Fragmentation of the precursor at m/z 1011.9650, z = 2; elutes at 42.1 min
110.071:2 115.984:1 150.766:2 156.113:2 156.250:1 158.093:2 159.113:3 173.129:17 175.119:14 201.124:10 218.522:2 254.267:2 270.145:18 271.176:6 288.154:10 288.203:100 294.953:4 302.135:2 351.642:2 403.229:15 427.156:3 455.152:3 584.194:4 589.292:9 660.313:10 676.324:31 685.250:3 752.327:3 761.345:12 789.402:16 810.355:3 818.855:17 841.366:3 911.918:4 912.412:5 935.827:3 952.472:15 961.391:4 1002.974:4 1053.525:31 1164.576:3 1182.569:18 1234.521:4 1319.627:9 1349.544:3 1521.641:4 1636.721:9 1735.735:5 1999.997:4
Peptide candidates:
1. SISVN(deam)SDHETYLSADDLR 0.99
Modifications: deamidation on N5
Monoisotopic mass: 2021.9178 Da
Protein: Serine/threonine-protein phosphatase 2A 55 kDa regulatory subunit B delta isoform (PPP2R2D, Q66LE6)
Residues: 188-205
Organism: Homo sapiens
Order not shown by the fragments: S1-I2, S13-D15
Peak assignments:
110.071 2 immonium H
115.984 1 unknown
150.766 2 unknown
156.113 2 unknown
156.250 1 unknown
158.093 2 y(1)-NH3+
159.113 3 unknown
173.129 17 a(2)+
175.119 14 y(1)+
201.124 10 b(2)+
218.522 2 unknown
254.267 2 unknown
270.145 18 b(3)-H2O+
271.176 6 y(2)-NH3+
288.154 10 b(3)+
288.203 100 y(2)+
294.953 4 unknown
302.135 2 internal-SVN(deam)
351.642 2 unknown
403.229 15 y(3)+
427.156 3 unknown
455.152 3 internal-N(deam)SDH
584.194 4 unknown
589.292 9 b(6)+
660.313 10 y(11)++
676.324 31 y(6)+
685.250 3 unknown
752.327 3 y(13)-H2O++
761.345 12 y(13)++
789.402 16 y(7)+
810.355 3 y(14)-NH3++
818.855 17 y(14)++
841.366 3 b(8)+
911.918 4 y(16)++
912.412 5 y(16)++ M+1
935.827 3 unknown
952.472 15 y(8)+
961.391 4 unknown
1002.974 4 p-H2O++
1053.525 31 y(9)+
1164.576 3 y(10)-H2O+
1182.569 18 y(10)+
1234.521 4 b(11)+
1319.627 9 y(11)+
1349.544 3 unknown
1521.641 4 unknown
1636.721 9 y(14)+
1735.735 5 b(16)+
1999.997 4 unknown

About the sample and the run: Biological source: Homo sapiens. Fragmentation was carried out by HCD.